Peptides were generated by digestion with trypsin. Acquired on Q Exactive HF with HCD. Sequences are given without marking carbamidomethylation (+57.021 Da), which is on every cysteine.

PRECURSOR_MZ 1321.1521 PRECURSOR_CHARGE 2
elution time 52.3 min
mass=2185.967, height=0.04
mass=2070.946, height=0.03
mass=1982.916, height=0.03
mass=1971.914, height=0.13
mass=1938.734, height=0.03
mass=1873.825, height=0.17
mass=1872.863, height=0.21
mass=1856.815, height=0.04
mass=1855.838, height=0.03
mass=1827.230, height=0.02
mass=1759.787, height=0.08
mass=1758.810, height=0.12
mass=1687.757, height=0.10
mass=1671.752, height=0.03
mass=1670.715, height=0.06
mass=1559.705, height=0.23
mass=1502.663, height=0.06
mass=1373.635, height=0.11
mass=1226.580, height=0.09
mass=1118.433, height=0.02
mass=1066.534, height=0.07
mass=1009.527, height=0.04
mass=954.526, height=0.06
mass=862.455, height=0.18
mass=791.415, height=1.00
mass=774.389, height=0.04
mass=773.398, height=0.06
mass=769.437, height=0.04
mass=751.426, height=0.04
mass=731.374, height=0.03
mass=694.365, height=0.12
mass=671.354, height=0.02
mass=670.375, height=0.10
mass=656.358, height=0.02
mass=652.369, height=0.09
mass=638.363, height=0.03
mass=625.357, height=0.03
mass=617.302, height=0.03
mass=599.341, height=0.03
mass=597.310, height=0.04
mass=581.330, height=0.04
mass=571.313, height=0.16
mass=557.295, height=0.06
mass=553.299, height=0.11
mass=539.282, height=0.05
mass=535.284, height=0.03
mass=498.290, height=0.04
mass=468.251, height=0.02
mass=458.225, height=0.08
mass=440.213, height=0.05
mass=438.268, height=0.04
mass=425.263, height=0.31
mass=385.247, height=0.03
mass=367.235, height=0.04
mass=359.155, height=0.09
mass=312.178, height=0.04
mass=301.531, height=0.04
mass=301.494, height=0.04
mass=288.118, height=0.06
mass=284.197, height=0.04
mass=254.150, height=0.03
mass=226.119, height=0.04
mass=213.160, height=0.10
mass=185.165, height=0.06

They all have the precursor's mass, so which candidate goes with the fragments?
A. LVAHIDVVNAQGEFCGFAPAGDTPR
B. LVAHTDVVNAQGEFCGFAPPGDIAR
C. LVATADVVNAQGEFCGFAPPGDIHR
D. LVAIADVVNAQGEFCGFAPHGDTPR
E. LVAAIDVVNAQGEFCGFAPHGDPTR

C, i.e. LVATADVVNAQGEFCGFAPPGDIHR. The counts of b and y ions that match are 2 for A, 2 for B, 25 for C, 2 for D and 2 for E.

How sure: almost certain, 99%
Ion assignments: 791.415 is y7; 425.263 is y3; 1559.705 is y14; 1872.863 is y17; 862.455 is y8; 571.313 is b6; 1971.914 is y18; 1758.810 is y16; 694.365 is y6; 1373.635 is y12; 553.299 is b6-18; 670.375 is b7; 213.160 is b2; 1687.757 is y15; 1226.580 is y11; 652.369 is b7-18; 359.155 is internal-ATAD; 1066.534 is y10; 1670.715 is y15-17; 954.526 is b10; 288.118 is internal-TAD; 773.398 is y7-18; 1502.663 is y13; 185.165 is a2; 774.389 is y7-17; 312.178 is y2; 751.426 is b8-18; 597.310 is y5; 769.437 is b8; 1009.527 is y9; 284.197 is b3; 367.235 is b4-18; 2185.967 is y20; 438.268 is b5-18; 1855.838 is y17-17; 2070.946 is y19; 385.247 is b4; 617.302 is internal-PPGDIH